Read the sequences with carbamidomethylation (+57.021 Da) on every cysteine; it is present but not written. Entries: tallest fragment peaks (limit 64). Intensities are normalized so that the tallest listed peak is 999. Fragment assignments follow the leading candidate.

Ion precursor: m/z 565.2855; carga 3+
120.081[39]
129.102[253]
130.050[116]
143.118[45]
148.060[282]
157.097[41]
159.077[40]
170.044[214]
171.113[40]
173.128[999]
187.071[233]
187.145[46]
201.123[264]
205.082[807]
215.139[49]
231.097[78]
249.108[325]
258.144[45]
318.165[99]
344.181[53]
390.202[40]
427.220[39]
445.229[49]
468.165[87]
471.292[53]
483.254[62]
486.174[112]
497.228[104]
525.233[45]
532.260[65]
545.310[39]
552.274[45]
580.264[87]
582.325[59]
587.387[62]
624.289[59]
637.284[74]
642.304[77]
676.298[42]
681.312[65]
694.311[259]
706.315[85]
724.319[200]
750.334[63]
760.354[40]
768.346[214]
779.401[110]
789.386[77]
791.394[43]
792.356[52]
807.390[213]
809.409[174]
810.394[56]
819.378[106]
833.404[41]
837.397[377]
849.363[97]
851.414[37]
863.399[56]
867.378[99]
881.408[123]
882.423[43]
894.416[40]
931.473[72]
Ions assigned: 809.409 b6; 810.394 y7-H2O; 791.394 b6-H2O; 120.081 immonium F
Assignment: EFKEKFGHVSGSWR [0.60]
Measured neutral mass: 1692.835 Da

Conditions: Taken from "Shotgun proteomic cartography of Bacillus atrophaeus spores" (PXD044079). organism=Bacillus atrophaeus ATCC 9372. Sample details: strain: ATCC 9372; material: spores; extract: SDS-PAGE single band, trypsin digest. For digestion, trypsin was used. Instrument: Q Exactive HF.